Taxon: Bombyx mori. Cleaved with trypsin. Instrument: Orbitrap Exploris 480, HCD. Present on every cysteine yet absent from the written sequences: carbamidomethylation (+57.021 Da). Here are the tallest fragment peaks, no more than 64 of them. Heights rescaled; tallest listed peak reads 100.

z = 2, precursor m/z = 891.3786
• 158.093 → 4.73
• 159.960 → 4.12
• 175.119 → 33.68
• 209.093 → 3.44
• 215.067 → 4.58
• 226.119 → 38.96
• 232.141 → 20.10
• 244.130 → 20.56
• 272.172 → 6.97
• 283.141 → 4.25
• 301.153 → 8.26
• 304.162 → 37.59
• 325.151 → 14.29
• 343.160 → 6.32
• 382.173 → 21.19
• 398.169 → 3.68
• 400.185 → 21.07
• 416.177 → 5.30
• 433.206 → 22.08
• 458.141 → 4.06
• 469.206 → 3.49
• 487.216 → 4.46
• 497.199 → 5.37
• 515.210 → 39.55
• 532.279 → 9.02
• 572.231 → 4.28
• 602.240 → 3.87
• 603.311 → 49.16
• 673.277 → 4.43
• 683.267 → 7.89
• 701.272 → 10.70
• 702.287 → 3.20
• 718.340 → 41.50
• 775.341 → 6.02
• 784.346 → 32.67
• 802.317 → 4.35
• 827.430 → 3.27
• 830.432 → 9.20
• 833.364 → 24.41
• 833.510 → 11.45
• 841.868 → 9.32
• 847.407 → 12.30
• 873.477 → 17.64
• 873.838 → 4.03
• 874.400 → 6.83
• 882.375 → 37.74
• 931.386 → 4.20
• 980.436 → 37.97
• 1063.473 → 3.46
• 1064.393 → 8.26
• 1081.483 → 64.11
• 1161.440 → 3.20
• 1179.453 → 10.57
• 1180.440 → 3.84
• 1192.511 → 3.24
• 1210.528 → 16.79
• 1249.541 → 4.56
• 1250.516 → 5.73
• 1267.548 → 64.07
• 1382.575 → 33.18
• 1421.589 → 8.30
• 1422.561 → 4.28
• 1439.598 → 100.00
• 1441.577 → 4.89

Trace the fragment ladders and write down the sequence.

The neutral mass of the precursor (m/z 891.3786, 2+) is 1780.743 Da.

y-ion series, C-terminus onward, starting at 19.018 (water plus a proton):
y1 175.119: +156.101 = R
y2 304.162: +129.043 = E
y3 433.206: +129.044 = E
y4 532.279: +99.073 = V
y5 603.311: +71.032 = A
y6 718.340: +115.029 = D
y7 833.364: +115.024 = D
y8 980.436: +147.072 = F
y9 1081.483: +101.047 = T
y10 1210.528: +129.045 = E
y11 1267.548: +57.020 = G
y12 1382.575: +115.027 = D
y13 1439.598: +57.023 = G
Last y ion to MH+: 342.15 = a gap that this step does not resolve

The b ions, taken from the N-terminus, build up from a proton (1.007):
b ion 215.067: +214.060 = a gap that this step does not resolve
b ion 343.160: +128.093 = K
b ion 400.185: +57.025 = G
b ion 515.210: +115.025 = D
b ion 572.231: +57.021 = G
b ion 701.272: +129.041 = E
b ion 802.317: +101.045 = T
b ion 1179.453: +377.136 = a gap that this step does not resolve

What the steps support is <gap 214.060>KGDGETFDDAVEER; they leave the rest open.

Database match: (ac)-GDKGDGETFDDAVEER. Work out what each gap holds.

- (ac)-GD: calculated 214.059, observed 214.060
The whole peptide comes to 1780.739 Da, against 1780.743 measured.

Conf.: 0.99
Peak assignments:
175.119 → y1
304.162 → y2
433.206 → y3
532.279 → y4
603.311 → y5
718.340 → y6
833.364 → y7
980.436 → y8
1081.483 → y9
1210.528 → y10
1267.548 → y11
1382.575 → y12
1439.598 → y13
784.346 → y14(2+)
841.868 → y15(2+)
215.067 → b2
343.160 → b3
400.185 → b4
515.210 → b5
572.231 → b6
701.272 → b7
802.317 → b8
1179.453 → b11
158.093 → y1-NH3
416.177 → y3-NH3
1063.473 → y9-H2O
1192.511 → y10-H2O
1249.541 → y11-H2O
1250.516 → y11-NH3
1421.589 → y13-H2O
1422.561 → y13-NH3
775.341 → y14-H2O(2+)
325.151 → b3-H2O
382.173 → b4-H2O
497.199 → b5-H2O
683.267 → b7-H2O
931.386 → b9-H2O
1161.440 → b11-H2O
487.216 → a5
673.277 → a7
882.375 → p-H2O(2+)
244.130 → int DK
301.153 → int DKG